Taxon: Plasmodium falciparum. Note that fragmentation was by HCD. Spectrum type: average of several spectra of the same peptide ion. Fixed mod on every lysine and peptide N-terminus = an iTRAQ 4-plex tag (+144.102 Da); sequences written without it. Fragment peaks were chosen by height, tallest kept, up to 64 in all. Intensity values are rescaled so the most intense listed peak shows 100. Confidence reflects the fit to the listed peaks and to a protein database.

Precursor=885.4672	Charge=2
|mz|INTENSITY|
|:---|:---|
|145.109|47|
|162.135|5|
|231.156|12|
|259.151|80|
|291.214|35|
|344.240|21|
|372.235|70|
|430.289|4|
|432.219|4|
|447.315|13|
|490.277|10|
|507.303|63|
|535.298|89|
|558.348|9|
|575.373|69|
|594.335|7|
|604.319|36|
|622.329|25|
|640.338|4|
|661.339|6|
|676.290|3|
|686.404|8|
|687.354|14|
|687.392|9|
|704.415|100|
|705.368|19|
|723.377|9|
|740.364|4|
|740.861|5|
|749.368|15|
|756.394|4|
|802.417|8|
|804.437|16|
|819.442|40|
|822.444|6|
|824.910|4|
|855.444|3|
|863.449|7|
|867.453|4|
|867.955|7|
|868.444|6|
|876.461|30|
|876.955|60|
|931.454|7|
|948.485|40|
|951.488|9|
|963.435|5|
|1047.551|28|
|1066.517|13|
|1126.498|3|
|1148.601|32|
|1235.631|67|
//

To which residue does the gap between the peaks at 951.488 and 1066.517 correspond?
For a gap of 115.029, the match is aspartate (D), with residue mass 115.027.

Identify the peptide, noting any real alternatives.
1. NLYSTVEDEQRK (almost certain)

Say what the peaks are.
145.109: tag ion, 231.156: a1, 259.151: b1, 291.214: y1, 344.240: a2, 372.235: b2, 430.289: y2-17, 447.315: y2, 507.303: a3, 535.298: b3, 558.348: y3-17, 575.373: y3, 594.335: a4, 604.319: b4-18, 622.329: b4, 686.404: y4-18, 687.392: y4-17, 704.415: y4, 705.368: b5-18, 723.377: b5, 740.364: b11^2, 740.861: b11^2 13C, 756.394: y11^2, 802.417: y5-17, 804.437: b6-18, 819.442: y5, 822.444: b6, 876.461: precursor-18^2, 876.955: precursor-17^2, 931.454: y6-17, 948.485: y6, 951.488: b7, 1047.551: y7, 1066.517: b8, 1148.601: y8, 1235.631: y9